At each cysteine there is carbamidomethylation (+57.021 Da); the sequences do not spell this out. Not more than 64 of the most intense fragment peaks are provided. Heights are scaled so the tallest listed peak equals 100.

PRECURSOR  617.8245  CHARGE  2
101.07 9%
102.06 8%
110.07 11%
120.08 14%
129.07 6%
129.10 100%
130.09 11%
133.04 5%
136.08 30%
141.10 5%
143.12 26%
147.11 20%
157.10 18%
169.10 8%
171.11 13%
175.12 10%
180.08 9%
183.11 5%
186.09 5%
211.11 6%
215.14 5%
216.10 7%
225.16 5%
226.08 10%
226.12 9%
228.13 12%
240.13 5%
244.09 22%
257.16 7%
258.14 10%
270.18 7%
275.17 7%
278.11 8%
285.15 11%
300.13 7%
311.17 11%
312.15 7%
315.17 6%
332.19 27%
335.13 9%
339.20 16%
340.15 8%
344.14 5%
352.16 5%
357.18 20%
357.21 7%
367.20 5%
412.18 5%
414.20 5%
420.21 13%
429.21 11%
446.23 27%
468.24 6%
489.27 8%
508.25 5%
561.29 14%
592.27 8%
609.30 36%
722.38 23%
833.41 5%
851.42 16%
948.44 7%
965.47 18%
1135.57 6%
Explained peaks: 101.07 immonium Q, 102.06 immonium E, 129.10 a2, 130.09 y1-NH3, 136.08 immonium Y, 143.12 internal GL-CO, 147.11 y1, 157.10 b2, 171.11 internal GL, 186.09 internal GQ, 216.10 internal NE-CO, 226.08 internal NE-H2O, 228.13 internal LN, 244.09 internal NE, 257.16 y2-H2O, 258.14 y2-NH3, 270.18 b3, 275.17 y2, 278.11 internal YN, 285.15 internal GLN, 300.13 internal NGQ, 315.17 y3-NH3, 332.19 y3, 335.13 internal YNG, 357.18 internal LNE, 367.20 b4-NH3, 414.20 internal GLNE, 429.21 y4-NH3, 446.23 y4, 592.27 y5-NH3, 609.30 y5, 722.38 y6, 833.41 y7-H2O, 851.42 y7, 948.44 y8-NH3, 965.47 y8, 1135.57 y10
Likeliest peptide: VGLNELYNGQK [secure]
Modifications: none; Chemical formula: C54H87N15O18; Error: -0.7 ppm; Matched intensity: 73%; Backbone bonds with an ion: 10 of 10; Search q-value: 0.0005; Source protein: Periostin (POSTN, F6Y0G5); Residues: 438-448; Precursor neutral mass: 1233.634 Da; Order taken from the database: none

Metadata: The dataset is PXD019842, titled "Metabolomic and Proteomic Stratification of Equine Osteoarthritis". Organism of origin: Equus caballus. Conditions of this sample: material: synovial fluid; extract: ProteoMiner depleted. The protease used was trypsin. Data acquired on Q Exactive.